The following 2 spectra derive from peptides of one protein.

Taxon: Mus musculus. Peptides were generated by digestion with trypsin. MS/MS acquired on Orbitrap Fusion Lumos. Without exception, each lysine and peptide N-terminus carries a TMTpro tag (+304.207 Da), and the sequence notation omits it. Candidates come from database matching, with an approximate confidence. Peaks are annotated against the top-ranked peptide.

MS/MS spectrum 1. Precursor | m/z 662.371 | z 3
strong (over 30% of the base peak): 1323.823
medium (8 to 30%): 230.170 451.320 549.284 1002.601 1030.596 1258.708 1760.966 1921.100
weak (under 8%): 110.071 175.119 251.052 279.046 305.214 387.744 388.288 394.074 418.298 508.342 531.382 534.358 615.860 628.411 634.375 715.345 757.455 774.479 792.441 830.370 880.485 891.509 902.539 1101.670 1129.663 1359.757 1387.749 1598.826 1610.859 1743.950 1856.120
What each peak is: 451.320: y1, 774.479: b4, 387.744: b4 2+, 902.539: b5, 1030.596: b6, 1129.663: b7, 1258.708: b8, 1387.749: b9, 534.358: y2-CH4SO, 792.441: y4-CH4SO, 891.509: y5-CH4SO, 628.411: b3-NH3, 757.455: b4-NH3, 1002.601: a6, 1101.670: a7, 1359.757: a9, 305.214: intact tag
Suggested sequence: RALEQQVEEM[Oxidation]K (99%)

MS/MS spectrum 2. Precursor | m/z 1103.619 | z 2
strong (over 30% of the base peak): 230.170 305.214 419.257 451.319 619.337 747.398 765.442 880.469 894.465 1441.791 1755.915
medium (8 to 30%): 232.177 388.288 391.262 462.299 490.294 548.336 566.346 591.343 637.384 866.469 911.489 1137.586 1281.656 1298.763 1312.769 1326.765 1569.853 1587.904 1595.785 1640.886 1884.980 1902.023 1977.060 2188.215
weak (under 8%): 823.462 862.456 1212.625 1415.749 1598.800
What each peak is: 451.319: y1, 566.346: y2, 637.384: y3, 765.442: y4, 880.469: y5, 1312.769: y6, 1587.904: y8, 419.257: b1, 490.294: b2, 619.337: b3, 747.398: b4, 894.465: b5, 1326.765: b6, 1441.791: b7, 1569.853: b8, 1640.886: b9, 1755.915: b10, 548.336: y2-H2O, 862.456: y5-H2O, 391.262: a1, 462.299: a2, 591.343: a3, 866.469: a5, 1298.763: a6, 823.462: int. QFKD, 305.214: intact tag
Suggested sequence: NAEQFKDQADK (99%)

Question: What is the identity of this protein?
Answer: Myosin-9 (Myh9, Q8VDD5).